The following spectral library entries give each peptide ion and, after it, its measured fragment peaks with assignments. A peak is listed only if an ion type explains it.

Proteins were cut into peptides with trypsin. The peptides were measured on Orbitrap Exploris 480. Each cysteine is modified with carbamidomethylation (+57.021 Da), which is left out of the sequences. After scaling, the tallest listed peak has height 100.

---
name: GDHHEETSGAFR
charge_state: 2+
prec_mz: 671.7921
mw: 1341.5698
msms:
  - [1033.47, 67, "y9"]
  - [896.41, 100, "y8"]
  - [878.40, 8, "y8-H2O"]
  - [767.37, 45, "y7"]
  - [662.79, 27, "precursor-H2O(2+)"]
  - [638.33, 16, "y6"]
  - [585.77, 45, "y10(2+)"]
  - [576.22, 8, "b5"]
  - [537.28, 9, "y5"]
  - [517.24, 56, "y9(2+)"]
  - [447.17, 10, "b4"]
  - [419.18, 21, "a4"]
  - [310.11, 41, "b3"]
  - [292.10, 27, "b3-H2O"]
  - [282.12, 9, "a3"]
  - [175.12, 48, "y1"]
  - [158.09, 9, "y1-NH3"]
Reliability: 99%

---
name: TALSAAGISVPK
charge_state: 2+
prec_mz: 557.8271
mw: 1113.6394
msms:
  - [942.56, 23, "y10"]
  - [829.48, 64, "y9"]
  - [742.45, 31, "y8"]
  - [671.41, 21, "y7"]
  - [600.37, 22, "y6"]
  - [543.36, 4, "y5"]
  - [430.27, 12, "y4"]
  - [426.23, 4, "b5-H2O"]
  - [373.21, 4, "b4"]
  - [355.20, 5, "b4-H2O"]
  - [343.24, 5, "y3"]
  - [287.14, 7, "int SAAG"]
  - [286.18, 14, "b3"]
  - [272.16, 5, "int ALS"]
  - [268.16, 3, "b3-H2O"]
  - [254.15, 11, "int ALS-H2O"]
  - [244.17, 76, "y2"]
  - [226.15, 7, "y2-H2O"]
  - [201.12, 13, "int LS"]
  - [187.11, 15, "int SV"]
  - [185.13, 3, "int AL"]
  - [183.11, 6, "int LS-H2O"]
  - [173.13, 11, "int LS-CO"]
  - [173.09, 100, "b2"]
  - [159.08, 3, "int SA"]
  - [157.13, 6, "int AL-CO"]
  - [147.11, 6, "y1"]
  - [145.10, 88, "a2"]
  - [129.10, 9, "y1-H2O"]
Reliability: 99%

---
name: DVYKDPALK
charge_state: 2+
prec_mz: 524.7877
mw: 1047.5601
msms:
  - [834.48, 40, "y7"]
  - [789.37, 14, "b7"]
  - [671.41, 27, "y6"]
  - [621.29, 35, "b5"]
  - [543.32, 15, "y5"]
  - [428.28, 81, "y4"]
  - [417.74, 17, "y7(2+)"]
  - [407.19, 17, "int YKD"]
  - [331.23, 11, "y3"]
  - [292.17, 22, "int YK"]
  - [282.18, 14, "int PAL"]
  - [260.19, 23, "y2"]
  - [215.10, 25, "b2"]
  - [187.11, 100, "a2"]
  - [169.10, 11, "int PA"]
  - [147.11, 42, "y1"]
  - [136.08, 54, "Imm-Y"]
  - [130.09, 19, "y1-NH3"]
  - [129.10, 49, "y1-H2O"]
Reliability: 99%